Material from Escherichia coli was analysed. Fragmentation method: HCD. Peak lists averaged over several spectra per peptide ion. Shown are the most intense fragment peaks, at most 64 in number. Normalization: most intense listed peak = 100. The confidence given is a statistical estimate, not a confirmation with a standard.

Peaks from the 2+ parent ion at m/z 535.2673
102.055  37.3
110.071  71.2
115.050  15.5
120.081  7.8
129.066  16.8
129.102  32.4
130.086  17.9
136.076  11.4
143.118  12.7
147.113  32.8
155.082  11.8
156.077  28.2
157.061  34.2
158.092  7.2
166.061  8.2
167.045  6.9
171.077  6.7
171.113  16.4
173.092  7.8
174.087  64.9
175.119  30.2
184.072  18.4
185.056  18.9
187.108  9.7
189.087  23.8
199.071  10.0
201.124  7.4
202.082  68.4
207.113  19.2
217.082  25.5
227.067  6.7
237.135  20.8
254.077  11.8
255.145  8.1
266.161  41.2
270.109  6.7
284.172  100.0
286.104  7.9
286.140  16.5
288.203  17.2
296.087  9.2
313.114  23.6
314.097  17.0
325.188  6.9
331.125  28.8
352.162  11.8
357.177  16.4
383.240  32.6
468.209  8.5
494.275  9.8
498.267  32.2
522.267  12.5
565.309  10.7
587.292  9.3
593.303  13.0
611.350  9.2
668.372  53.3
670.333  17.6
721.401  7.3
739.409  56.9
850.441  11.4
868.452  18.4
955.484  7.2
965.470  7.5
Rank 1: NSEAGIDVHK
ID confidence: 99%
Formula: C44H72N14O17
Theoretical neutral mass: 1068.5200 Da
Explained intensity: 72%
From protein: Antitoxin DinJ (dinJ, Q47150)
Location: 64-73
Species: Escherichia coli
Fragment annotation: 102.055 = immonium E; 110.071 = immonium H; 129.066 = int. AG; 129.102 = y(1)-H2O; 130.086 = y(1)-NH3; 143.118 = int. GI-CO; 147.113 = y(1); 171.113 = int. GI; 174.087 = a(2); 184.072 = b(2)-H2O; 185.056 = b(2)-NH3; 189.087 = int. SE-CO; 199.071 = int. SE-H2O; 202.082 = b(2); 217.082 = int. SE; 237.135 = int. VH; 266.161 = y(2)-H2O; 284.172 = y(2); 286.140 = int. GID; 313.114 = b(3)-H2O; 314.097 = b(3)-NH3; 331.125 = b(3); 352.162 = int. DVH; 357.177 = int. AGID; 383.240 = y(3); 498.267 = y(4); 611.350 = y(5); 668.372 = y(6); 721.401 = y(7)-H2O; 739.409 = y(7); 850.441 = y(8)-H2O; 868.452 = y(8); 955.484 = y(9)